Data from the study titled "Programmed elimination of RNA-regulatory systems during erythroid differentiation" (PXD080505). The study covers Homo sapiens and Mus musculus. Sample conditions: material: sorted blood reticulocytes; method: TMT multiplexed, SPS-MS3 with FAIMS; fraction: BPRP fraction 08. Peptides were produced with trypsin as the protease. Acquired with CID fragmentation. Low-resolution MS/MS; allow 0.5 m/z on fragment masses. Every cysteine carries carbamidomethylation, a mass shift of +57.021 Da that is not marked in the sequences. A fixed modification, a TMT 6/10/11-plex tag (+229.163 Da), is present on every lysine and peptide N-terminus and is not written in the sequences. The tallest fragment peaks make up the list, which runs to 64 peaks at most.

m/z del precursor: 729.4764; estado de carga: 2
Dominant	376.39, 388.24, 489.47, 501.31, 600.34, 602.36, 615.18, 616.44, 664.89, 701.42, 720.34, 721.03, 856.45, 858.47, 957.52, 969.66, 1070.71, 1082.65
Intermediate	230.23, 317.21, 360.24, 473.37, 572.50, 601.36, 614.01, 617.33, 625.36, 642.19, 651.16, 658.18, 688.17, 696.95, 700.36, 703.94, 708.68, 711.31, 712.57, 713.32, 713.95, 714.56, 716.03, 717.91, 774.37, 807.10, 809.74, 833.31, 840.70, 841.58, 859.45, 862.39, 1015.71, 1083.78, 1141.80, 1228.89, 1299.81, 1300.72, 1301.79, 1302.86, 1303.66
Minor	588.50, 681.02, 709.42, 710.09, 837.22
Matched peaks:
- 376.39: y1
- 489.47: y2
- 602.36: y3
- 858.47: y5
- 957.52: y6
- 1070.71: y7
- 1141.80: y8
- 317.21: b1
- 388.24: b2
- 501.31: b3
- 600.34: b4
- 856.45: b6
- 969.66: b7
- 1082.65: b8
- 841.58: y5-NH3
- 711.31: b5-NH3
- 360.24: a2
- 473.37: a3
- 720.34: precursor-H2O^2
- 601.36: b4+i
- 859.45: y5+i
- 1083.78: b8+i
ID: SALVQQLIK
Certainty: 99%
Chemical formula: C61[13C]8H122N14[15N]2O17
Theoretical neutral mass: 1456.9383 Da
Precursor mass error: -0.0 ppm
Matched intensity: 54%
Backbone bonds with an ion: 7 of 8
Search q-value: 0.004
Order taken from the database: none